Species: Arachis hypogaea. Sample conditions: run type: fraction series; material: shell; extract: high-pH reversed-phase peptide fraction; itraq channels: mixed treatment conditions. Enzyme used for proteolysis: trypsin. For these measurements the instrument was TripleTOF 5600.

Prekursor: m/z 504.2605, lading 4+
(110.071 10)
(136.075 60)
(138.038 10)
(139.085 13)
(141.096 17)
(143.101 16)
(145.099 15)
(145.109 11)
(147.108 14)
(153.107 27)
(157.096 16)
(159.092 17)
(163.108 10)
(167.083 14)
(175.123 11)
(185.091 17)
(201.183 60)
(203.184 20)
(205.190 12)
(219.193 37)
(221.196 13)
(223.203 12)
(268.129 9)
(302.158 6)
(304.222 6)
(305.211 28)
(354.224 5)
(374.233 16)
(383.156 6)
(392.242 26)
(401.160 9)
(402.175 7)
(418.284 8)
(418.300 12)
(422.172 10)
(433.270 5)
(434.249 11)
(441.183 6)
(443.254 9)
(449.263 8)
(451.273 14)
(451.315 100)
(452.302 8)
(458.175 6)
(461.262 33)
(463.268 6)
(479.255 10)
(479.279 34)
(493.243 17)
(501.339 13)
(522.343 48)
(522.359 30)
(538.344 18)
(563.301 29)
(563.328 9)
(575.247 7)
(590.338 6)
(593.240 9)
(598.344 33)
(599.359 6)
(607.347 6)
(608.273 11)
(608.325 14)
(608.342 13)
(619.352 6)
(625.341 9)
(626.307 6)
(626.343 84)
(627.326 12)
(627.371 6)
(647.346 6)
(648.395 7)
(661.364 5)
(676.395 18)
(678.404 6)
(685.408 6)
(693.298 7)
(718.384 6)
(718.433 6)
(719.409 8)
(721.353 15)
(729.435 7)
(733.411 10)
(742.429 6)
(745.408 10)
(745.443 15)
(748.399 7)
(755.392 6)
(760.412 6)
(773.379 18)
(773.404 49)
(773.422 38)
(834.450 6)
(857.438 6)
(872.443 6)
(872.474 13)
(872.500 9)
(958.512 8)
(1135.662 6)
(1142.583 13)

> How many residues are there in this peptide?
13 amino acid residues.

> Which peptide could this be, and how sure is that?
[iTRAQ8plex]-SSFFVPSTDGYAK[iTRAQ8plex] (confidence 0.99)

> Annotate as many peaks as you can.
imm(Y) (136.075), intact tag (305.211), b1 (392.242), a2 (451.273), y1 (451.315), b2-H2O (461.262), b2 (479.279), y2 (522.359), y8-NH3++ (563.301), a3 (598.344), b3-H2O (608.342), b3 (626.343), y3 (685.408), y4 (742.429), a4 (745.408), b4-H2O (755.392), b4 (773.422), b5 (872.474), y6 (958.512), y8 (1142.583)

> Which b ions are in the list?
b1, b2, b3, b4 and b5.